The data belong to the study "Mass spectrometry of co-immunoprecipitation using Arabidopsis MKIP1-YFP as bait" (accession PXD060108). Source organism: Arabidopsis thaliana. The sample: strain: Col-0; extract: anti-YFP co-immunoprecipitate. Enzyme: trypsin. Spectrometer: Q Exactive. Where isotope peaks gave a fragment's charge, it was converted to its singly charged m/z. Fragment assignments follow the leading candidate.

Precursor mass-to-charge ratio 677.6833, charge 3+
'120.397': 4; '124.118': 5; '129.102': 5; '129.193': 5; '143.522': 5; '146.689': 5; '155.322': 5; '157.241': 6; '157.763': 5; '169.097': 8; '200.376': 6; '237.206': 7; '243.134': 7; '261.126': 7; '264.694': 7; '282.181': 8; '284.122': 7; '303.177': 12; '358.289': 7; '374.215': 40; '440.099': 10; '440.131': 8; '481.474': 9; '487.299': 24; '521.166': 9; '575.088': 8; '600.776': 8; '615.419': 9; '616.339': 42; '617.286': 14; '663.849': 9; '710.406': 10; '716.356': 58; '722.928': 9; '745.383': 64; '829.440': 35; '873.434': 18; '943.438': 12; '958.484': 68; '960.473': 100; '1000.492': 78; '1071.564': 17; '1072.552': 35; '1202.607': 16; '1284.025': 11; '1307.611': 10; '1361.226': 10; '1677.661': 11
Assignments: 303.177 y2 | 374.215 y3 | 487.299 y4 | 616.339 y5 | 745.383 y6 | 873.434 y7 | 960.473 y8 | 1202.607 y10 | 617.286 b6 | 716.356 b7 | 829.440 b8 | 958.484 b9 | 1071.564 b10 | 943.438 y8-NH3 | 243.134 int(LE)
Proposed peptide: KSDGTQVLEISQEELAQR
Probability correct: 99%
Elemental formula: C84H143N25O33
Mass error: +0.0 ppm
Share of listed intensity explained: 61%
Bond coverage: 11 of 17
Measured neutral mass: 2030.028 Da
Residues the ladder does not order: K1-Q6, Q17-R18